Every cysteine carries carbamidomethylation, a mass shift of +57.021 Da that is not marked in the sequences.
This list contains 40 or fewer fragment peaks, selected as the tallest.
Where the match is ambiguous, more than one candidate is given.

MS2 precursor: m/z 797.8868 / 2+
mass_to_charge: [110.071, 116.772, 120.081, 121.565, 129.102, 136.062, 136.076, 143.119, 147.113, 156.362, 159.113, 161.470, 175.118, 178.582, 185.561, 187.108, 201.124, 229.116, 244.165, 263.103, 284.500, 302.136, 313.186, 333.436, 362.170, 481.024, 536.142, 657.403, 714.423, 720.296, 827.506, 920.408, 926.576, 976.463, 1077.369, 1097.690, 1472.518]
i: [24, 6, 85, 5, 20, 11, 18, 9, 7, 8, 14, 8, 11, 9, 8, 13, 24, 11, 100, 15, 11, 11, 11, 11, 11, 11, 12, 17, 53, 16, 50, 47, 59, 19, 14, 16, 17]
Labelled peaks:
| m/z | ion |
|---|---|
| 147.11 | y1 |
| 244.17 | y2 |
| 720.30 | y6 |
| 920.41 | y8 |
| 201.12 | b2 |
| 129.10 | y1-H2O |
| 302.14 | internal SVD |
| 362.17 | internal VDF |
| 120.08 | immonium F |
Interpretation: ISVDFLSLDMDDPK
Probability: 90%
Mods: none
Bonds covered: 5 of 13
Taxon: Helicobacter pylori

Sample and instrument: Experimental condition: organism: Helicobacter pylori. Digestion protease: trypsin.